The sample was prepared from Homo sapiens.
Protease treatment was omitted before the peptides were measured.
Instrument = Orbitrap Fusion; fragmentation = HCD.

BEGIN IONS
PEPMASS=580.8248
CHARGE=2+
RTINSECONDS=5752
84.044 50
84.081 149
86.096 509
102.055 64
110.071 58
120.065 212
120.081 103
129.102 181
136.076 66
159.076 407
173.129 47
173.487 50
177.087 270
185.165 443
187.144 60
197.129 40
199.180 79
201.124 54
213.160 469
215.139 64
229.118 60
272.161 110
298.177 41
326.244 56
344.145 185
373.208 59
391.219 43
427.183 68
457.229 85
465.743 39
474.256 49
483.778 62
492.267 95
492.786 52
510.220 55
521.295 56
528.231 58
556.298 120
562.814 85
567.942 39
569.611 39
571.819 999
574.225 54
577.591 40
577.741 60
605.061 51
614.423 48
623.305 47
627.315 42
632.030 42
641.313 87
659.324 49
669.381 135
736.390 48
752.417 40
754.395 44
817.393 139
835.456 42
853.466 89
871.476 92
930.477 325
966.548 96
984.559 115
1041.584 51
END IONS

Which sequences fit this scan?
{"VLIDDLTTLGT": "firm"}

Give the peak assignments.
y1 = 120.065, y2 = 177.087, y4 = 391.219, y5 = 492.267, b2 = 213.160, b3 = 326.244, b5 = 556.298, b6 = 669.381, b8 = 871.476, b9 = 984.559, b10 = 1041.584, y1-H2O = 102.055, y2-H2O = 159.076, y3-H2O = 272.161, y4-H2O = 373.208, y5-H2O = 474.256, y8-H2O = 817.393, y9-H2O = 930.477, b7-H2O = 752.417, b8-H2O = 853.466, b9-H2O = 966.548, a2 = 185.165, parent-H2O 2+ = 571.819, int LT-CO = 187.144, int LT-H2O = 197.129, int ID-CO = 201.124, int LT = 215.139, int ID = 229.118, int IDD = 344.145, int LIDD = 457.229, immonium L/I = 86.096